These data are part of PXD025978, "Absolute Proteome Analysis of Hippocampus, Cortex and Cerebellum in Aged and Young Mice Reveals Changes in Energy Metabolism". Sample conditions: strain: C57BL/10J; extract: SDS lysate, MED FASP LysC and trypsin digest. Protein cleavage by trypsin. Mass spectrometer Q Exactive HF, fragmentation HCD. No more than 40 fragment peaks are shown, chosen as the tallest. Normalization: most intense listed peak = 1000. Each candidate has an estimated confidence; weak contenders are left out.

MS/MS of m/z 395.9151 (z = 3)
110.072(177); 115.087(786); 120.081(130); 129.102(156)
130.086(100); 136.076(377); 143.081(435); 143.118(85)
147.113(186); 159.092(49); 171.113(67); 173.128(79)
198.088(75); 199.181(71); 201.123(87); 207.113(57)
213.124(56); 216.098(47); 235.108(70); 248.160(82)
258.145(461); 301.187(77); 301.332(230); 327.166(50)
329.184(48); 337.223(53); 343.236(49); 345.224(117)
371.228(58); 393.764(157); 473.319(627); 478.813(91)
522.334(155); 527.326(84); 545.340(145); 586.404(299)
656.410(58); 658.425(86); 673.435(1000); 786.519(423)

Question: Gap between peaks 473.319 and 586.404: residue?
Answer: A difference of 113.085 is observed; it matches leucine or isoleucine (L/I), residue mass 113.084.

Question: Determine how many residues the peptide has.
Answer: The peptide has 12 residues.

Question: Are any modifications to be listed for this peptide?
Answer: The answer is no.

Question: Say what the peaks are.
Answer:
| m/z | ion |
|---|---|
| 147.113 | y1 |
| 473.319 | y4 |
| 586.404 | y5 |
| 673.435 | y6 |
| 337.223 | y6^2 |
| 786.519 | y7 |
| 393.764 | y7^2 |
| 478.813 | y9^2 |
| 522.334 | y10^2 |
| 143.081 | b2 |
| 129.102 | y1-H2O |
| 130.086 | y1-NH3 |
| 656.410 | y6-NH3 |
| 115.087 | a2 |
| 143.118 | GL-CO internal |
| 171.113 | GL internal |
| 173.128 | LS-CO internal |
| 198.088 | ASG-H2O internal |
| 201.123 | LS internal |
| 216.098 | ASG internal |
| 258.145 | SGL internal |
| 329.184 | ASGL internal |
| 371.228 | SGLL internal |

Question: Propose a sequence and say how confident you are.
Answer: AASGLLSIGLRK, probability 99%

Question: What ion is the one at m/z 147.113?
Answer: The m/z 147.113 peak is y1, meaning the last residue (K), charge 1+.

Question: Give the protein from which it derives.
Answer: Medium-chain acyl-CoA ligase ACSF2, mitochondrial (Acsf2, Q8VCW8), residues 112 to 123.

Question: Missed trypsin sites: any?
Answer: Missed after R11; count 1.

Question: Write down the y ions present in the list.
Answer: y1, y4, y5, y6, y7, y9 and y10.